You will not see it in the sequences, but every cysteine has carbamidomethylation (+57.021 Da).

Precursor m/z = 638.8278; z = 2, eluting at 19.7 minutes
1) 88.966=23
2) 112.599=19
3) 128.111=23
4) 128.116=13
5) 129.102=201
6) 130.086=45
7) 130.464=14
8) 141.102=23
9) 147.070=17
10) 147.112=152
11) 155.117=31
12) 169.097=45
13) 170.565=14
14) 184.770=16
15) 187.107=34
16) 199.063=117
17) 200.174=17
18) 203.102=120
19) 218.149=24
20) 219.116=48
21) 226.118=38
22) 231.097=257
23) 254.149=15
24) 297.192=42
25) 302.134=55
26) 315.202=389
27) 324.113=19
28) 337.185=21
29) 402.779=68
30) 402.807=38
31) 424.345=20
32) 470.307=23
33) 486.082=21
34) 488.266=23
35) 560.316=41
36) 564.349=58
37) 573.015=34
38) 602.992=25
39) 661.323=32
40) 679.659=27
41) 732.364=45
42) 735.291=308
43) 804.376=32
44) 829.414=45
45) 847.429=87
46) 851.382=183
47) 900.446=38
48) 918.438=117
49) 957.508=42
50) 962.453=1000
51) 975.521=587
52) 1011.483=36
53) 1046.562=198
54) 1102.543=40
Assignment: TEAPQADVKPAK with a sodium ion in place of a proton (+21.982 Da); the site is not settled
Match confidence: good
Not ruled out: n/a
From protein: Large ribosomal subunit protein P2 (G4VFI4)
Explained peaks:
m/z 129.10: y1-H2O
m/z 130.09: y1-NH3
m/z 141.10: AP-CO internal
m/z 147.11: y1
m/z 169.10: AP internal
m/z 203.10: a2
m/z 218.15: y2
m/z 226.12: PQ internal
m/z 231.10: b2
m/z 297.19: y3-H2O
m/z 302.13: b3
m/z 315.20: y3
m/z 488.27: y9++
m/z 661.32: PQAD[Cation:Na]VK internal
m/z 735.29: b7
m/z 957.51: y9-H2O
m/z 962.45: b9
m/z 975.52: y9
m/z 1046.56: y10

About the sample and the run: Material from Schistosoma mansoni was analysed. Sample details: material: esophageal fragment of adult worm; time: adult, 45 days after mouse infection. Protease for the digest: trypsin. The spectra were recorded on Q Exactive HF.